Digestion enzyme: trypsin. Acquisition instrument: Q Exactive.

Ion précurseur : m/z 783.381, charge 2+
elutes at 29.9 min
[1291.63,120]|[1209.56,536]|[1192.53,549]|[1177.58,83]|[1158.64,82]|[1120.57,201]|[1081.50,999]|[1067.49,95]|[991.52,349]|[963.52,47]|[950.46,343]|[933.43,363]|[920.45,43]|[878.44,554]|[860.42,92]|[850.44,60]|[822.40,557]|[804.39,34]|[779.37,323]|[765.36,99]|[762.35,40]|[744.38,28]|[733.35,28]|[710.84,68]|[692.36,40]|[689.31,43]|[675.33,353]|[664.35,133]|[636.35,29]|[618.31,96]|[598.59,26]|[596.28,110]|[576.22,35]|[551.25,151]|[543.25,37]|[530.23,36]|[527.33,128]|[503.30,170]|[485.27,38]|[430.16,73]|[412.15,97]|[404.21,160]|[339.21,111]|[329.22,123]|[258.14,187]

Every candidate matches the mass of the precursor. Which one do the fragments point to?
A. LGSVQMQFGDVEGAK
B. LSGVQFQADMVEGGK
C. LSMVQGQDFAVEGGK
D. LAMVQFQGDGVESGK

Answer: A (LGSVQMQFGDVEGAK).

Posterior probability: 90%
What each peak is:
y4 404.21
y6 618.31
y7 675.33
y8 822.40
y9 950.46
y10 1081.50
y11 1209.56
b3 258.14
b5 485.27
b7 744.38
y8-H2O 804.39
y9-NH3 933.43
y11-NH3 1192.53
y11-H2O^2 596.28
b4-H2O 339.21